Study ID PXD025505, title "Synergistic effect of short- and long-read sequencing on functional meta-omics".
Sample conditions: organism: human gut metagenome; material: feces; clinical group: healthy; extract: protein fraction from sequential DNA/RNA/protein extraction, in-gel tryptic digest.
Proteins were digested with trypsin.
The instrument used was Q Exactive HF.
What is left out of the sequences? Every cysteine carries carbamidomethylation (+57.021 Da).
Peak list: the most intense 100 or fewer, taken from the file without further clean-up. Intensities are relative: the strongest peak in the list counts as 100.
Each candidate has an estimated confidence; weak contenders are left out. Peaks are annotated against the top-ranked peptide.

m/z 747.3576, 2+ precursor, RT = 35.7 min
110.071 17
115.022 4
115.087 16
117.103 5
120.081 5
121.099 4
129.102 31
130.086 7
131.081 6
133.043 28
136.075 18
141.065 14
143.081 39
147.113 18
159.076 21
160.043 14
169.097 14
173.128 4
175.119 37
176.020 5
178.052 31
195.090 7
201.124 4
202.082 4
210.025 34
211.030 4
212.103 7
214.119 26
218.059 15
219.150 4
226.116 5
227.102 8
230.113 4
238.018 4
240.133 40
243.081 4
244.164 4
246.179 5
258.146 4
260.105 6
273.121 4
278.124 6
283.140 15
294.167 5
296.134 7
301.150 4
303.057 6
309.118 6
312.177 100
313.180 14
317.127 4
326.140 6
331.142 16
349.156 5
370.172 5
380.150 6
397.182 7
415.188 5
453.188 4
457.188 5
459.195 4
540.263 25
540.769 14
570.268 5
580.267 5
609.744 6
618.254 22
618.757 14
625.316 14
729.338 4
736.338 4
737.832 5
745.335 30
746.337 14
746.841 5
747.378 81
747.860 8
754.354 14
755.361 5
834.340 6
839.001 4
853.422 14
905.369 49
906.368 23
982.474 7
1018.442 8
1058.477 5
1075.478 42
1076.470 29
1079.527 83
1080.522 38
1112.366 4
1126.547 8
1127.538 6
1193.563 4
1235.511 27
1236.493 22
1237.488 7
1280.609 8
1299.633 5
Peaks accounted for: 147.113 (y1 +K), 246.179 (y2 +V), 625.316 (y5 +SYE), 754.354 (y6 +E), 853.422 (y7 +V), 982.474 (y8 +E), 1079.527 (y9 +P), 540.263 (y9^2), 1193.563 (y10 +N), 1280.609 (y11 +S), 143.081 (b2 +AA), 214.119 (b3 +A), 301.150 (b4 +S), 415.188 (b5 +N), 129.102 (y1-H2O), 130.086 (y1-NH3), 736.338 (y6-H2O), 283.140 (b4-H2O), 397.182 (b5-H2O), 115.087 (a2), 212.103 (int AAS-H2O), 230.113 (int AAS), 273.121 (int ASN), 370.172 (int ASNP), 136.075 (Imm-Y), 540.769 (y9^2 13C), 755.361 (y6 13C), 1080.522 (y9 13C)
Call: AAASNPEVESYEVK
Posterior probability: 0.99
Modified residues: none
Elemental formula: C64H100N16O25
Explained intensity: 31%
Bonds covered: 10 of 13
Observed mass: 1492.701 Da
Stretches of unproven order: S10-E12